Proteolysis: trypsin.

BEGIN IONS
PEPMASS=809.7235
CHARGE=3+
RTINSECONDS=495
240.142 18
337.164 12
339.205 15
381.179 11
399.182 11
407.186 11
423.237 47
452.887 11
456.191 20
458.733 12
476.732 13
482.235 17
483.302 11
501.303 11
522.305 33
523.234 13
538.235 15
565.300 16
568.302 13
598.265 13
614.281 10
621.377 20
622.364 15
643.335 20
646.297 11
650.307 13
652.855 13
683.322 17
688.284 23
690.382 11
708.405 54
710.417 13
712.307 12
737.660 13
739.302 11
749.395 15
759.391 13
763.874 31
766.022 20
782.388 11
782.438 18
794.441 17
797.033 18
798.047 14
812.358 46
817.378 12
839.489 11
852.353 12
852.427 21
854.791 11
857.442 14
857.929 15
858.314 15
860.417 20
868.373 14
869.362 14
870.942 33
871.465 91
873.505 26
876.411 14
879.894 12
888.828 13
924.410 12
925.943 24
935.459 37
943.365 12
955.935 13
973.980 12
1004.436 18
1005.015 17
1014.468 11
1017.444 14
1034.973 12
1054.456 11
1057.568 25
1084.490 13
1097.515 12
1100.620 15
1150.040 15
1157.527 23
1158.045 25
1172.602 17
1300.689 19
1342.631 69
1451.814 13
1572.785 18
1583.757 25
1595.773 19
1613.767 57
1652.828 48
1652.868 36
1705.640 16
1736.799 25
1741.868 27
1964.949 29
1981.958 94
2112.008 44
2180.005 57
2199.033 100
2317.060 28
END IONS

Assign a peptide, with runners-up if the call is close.
LDSENESGTGHKDSVYSVVFTR - 0.99

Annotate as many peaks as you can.
  423.237 y3
  522.305 y4
  621.377 y5
  688.284 b6
  690.382 y6-18
  708.405 y6
  871.465 y7
  925.943 y17-18^2+
  1057.568 y9
  1157.527 y21^2+
  1172.602 y10
  1300.689 y11
  1652.828 y15
  1964.949 y18-18
  2112.008 y19
  2199.033 y20

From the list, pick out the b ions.
b6.

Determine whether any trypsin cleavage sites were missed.
Cleavage did not occur after K12; the total is 1.